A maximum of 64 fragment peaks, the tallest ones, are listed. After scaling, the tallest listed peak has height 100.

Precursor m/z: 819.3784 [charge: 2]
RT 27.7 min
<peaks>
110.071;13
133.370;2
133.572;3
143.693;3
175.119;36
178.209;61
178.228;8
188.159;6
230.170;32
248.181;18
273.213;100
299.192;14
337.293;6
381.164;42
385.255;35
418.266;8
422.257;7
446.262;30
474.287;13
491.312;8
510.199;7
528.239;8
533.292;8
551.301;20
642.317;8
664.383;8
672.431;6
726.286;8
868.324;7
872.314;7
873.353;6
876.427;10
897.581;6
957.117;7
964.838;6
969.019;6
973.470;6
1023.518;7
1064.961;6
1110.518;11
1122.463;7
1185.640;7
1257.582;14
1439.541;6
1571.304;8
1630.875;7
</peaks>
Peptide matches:
- [TMT6plex]-C[Trioxidation]FSEENHEPLR: good, 90%
PTMs: a TMT 6/10/11-plex tag on the N-terminus and trioxidation on C1 | Precursor error: +4.2 ppm | Explained intensity: 33% | Measured neutral mass: 1636.742 Da | Residues the ladder does not order: S3-E5, N6-E8, P9-L10
Peak assignments:
<peaks>
110.071;13 "imm. H"
133.370;2 "?"
133.572;3 "?"
143.693;3 "?"
175.119;36 "y1"
178.209;61 "?"
178.228;8 "?"
188.159;6 "?"
230.170;32 "cleaved tag"
248.181;18 "?"
273.213;100 "?"
299.192;14 "?"
337.293;6 "?"
381.164;42 "b1"
385.255;35 "y3"
418.266;8 "?"
422.257;7 "?"
446.262;30 "?"
474.287;13 "?"
491.312;8 "?"
510.199;7 "?"
528.239;8 "b2"
533.292;8 "?"
551.301;20 "?"
642.317;8 "?"
664.383;8 "?"
672.431;6 "?"
726.286;8 "b4-H2O"
868.324;7 "?"
872.314;7 "?"
873.353;6 "b5"
876.427;10 "y7-H2O"
897.581;6 "?"
957.117;7 "?"
964.838;6 "?"
969.019;6 "?"
973.470;6 "?"
1023.518;7 "?"
1064.961;6 "?"
1110.518;11 "y9"
1122.463;7 "?"
1185.640;7 "?"
1257.582;14 "y10"
1439.541;6 "?"
1571.304;8 "?"
1630.875;7 "?"
</peaks>

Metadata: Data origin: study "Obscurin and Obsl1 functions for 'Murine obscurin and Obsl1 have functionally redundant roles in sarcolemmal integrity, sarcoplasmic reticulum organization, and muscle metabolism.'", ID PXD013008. In terms of species, the sample is from Mus musculus. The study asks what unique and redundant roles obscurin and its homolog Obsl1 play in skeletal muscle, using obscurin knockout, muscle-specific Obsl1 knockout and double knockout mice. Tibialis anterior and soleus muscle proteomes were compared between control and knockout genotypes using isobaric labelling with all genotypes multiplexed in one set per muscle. Sample details: run type: fraction series; material: tibialis anterior muscle. Cleavage enzyme: trypsin. Fragmentation by HCD; spectra measured on LTQ Orbitrap Elite.